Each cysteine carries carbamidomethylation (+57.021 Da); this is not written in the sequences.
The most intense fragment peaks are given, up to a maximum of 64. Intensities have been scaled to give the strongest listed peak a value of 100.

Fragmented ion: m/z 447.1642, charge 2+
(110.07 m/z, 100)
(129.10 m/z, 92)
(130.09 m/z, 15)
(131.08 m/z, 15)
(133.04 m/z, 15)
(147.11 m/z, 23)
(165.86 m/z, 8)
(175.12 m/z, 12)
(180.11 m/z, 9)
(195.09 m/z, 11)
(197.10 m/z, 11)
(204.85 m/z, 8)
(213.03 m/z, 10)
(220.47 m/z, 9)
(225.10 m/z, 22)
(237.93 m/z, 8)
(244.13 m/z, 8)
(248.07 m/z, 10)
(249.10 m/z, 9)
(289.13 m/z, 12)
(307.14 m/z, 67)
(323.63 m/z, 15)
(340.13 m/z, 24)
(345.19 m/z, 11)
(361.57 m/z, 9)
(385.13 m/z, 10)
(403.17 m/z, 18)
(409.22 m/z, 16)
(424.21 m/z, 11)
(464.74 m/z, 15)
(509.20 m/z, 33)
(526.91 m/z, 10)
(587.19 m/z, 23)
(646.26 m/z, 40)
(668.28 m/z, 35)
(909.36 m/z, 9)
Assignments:
- 110.07: immonium H
- 129.10: y1-H2O
- 130.09: y1-NH3
- 133.04: immonium C(cam)
- 147.11: y1
- 197.10: internal-HS-CO
- 225.10: internal-HS
- 248.07: b2
- 289.13: y2-H2O
- 307.14: y2
- 323.63: y5^2
- 340.13: internal-HSD
- 385.13: b3
- 509.20: y4
- 587.19: b5
- 646.26: y5
Interpretation: SCHSDCK
P(correct): 95%
Competing matches: n/a
Elemental formula: C32H52N12O14S2 | Mass error: -3.2 ppm | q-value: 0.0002 | Precursor neutral mass: 892.314 Da | Termini: one end was not made by the enzyme | Order taken from the database: S1-C2, S4-D5

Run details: Recorded for this sample: organism: Glycine max; material: soybean protein isolate; extract: alkaline extraction, acid precipitation, soluble at pH 7.2, ultrafiltration 3 kDa. Digestion: trypsin. Run on Orbitrap Exploris 480, fragmented with HCD.